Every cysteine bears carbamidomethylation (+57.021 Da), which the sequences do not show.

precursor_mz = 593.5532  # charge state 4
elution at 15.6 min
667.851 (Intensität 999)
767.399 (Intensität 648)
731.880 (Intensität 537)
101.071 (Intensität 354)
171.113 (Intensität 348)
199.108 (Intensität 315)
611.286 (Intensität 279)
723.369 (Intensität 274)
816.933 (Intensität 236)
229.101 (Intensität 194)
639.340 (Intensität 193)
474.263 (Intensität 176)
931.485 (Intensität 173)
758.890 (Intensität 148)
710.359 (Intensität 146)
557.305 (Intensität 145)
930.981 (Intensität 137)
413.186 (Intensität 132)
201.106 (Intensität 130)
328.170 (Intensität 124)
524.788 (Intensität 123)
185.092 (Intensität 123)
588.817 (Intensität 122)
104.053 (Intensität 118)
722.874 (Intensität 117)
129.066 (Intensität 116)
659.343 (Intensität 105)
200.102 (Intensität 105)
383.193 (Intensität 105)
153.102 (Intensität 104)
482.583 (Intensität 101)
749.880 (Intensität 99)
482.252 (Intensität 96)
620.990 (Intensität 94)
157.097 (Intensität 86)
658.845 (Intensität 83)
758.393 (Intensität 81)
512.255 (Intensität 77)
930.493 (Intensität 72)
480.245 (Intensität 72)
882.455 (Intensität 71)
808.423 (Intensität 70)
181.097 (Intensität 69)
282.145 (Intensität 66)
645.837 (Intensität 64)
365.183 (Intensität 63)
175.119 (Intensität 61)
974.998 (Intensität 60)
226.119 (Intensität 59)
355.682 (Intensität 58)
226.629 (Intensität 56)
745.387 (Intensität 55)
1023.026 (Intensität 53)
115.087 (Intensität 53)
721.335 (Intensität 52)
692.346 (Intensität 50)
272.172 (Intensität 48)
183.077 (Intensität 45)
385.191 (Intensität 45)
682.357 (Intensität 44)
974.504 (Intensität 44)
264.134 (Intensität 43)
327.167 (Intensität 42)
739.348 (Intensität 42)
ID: GAPTPSPMVAQGTQTPHRPSTPR
Conf.: 0.99
Lower-ranked matches: none in contention
Mods: none
Chemical formula: C100H163N33O32S
Calculated monoisotopic mass: 2370.1863 Da
Intensity explained: 89%
Backbone bonds with an ion: 17 of 22
Protein match: Protein bassoon (BSN, Q9UPA5)
Protein positions: 1522-1544
Taxon: Homo sapiens
Order not shown by the fragments: G1-A2, P16-R18, P19-T21
Explained peaks: 101.071 is a2, 104.053 is imm M, 129.066 is b2, 157.097 is internal-PS-CO, 171.113 is internal-VA, 175.119 is y1, 181.097 is internal-PT-H2O, 185.092 is internal-PS, 199.108 is internal-PT, 200.102 is internal-AQ, 201.106 is internal-PM-CO, 226.119 is b3, 229.101 is internal-PM, 264.134 is internal-PSP-H2O, 272.172 is y2, 282.145 is internal-PSP, 327.167 is b4, 328.170 is internal-PMV, 383.193 is internal-PTPS, 413.186 is internal-PSPM, 474.263 is y8²⁺, 480.245 is internal-PTPSP, 512.255 is internal-PSPMV, 524.788 is y9²⁺, 557.305 is y5, 588.817 is y10²⁺, 611.286 is internal-PTPSPM, 620.990 is y17³⁺, 639.340 is y11²⁺, 658.845 is y12-H2O²⁺, 659.343 is y12-NH3²⁺, 667.851 is y12²⁺, 682.357 is y19³⁺, 721.335 is b8-H2O, 722.874 is y13-H2O²⁺, 723.369 is y13-NH3²⁺, 731.880 is y13²⁺, 739.348 is b8, 758.393 is y14-H2O²⁺, 758.890 is y14-NH3²⁺, 767.399 is y14²⁺, 808.423 is y15-NH3²⁺, 816.933 is y15²⁺, 882.455 is y16²⁺, 930.493 is y8-NH3, 930.981 is y17²⁺, 931.485 is y17²⁺ M+1, 974.504 is y18²⁺, 974.998 is y18²⁺ M+1, 1023.026 is y19²⁺

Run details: Sample from Homo sapiens. Experimental condition: run type: fraction series; material: post-mortem brain tissue; clinical group: dementia; fraction: ERLIC fraction 04. Dissociation method: HCD.